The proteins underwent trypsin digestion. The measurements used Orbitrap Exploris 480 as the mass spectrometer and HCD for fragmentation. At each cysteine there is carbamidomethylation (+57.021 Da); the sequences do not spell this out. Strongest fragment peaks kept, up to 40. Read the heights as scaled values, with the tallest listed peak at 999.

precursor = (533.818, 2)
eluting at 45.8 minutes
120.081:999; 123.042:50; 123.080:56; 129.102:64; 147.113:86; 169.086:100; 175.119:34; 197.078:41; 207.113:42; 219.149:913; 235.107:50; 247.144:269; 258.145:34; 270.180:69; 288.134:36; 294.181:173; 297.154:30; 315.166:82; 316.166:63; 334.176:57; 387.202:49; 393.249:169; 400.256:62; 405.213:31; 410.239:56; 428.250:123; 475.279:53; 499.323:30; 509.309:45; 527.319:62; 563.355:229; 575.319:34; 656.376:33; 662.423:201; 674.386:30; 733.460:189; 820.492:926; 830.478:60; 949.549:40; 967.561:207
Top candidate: VFSAVGIVFK, probability 0.99
Modified residues: none
Order taken from the database: G6-I7
Assigned peaks: y1 at 147.113; y2 at 294.181; y3 at 393.249; y5 at 563.355; y6 at 662.423; y7 at 733.460; y8 at 820.492; y9 at 967.561; b2 at 247.144; b3 at 334.176; b4 at 405.213; b7 at 674.386; y1-H2O at 129.102; y9-H2O at 949.549; y9-H2O^2 at 475.279; b3-H2O at 316.166; b4-H2O at 387.202; b7-H2O at 656.376; a2 at 219.149; FS-CO internal at 207.113; FS internal at 235.107; SAV internal at 258.145; VGI internal at 270.180; SAVG internal at 315.166; F immonium at 120.081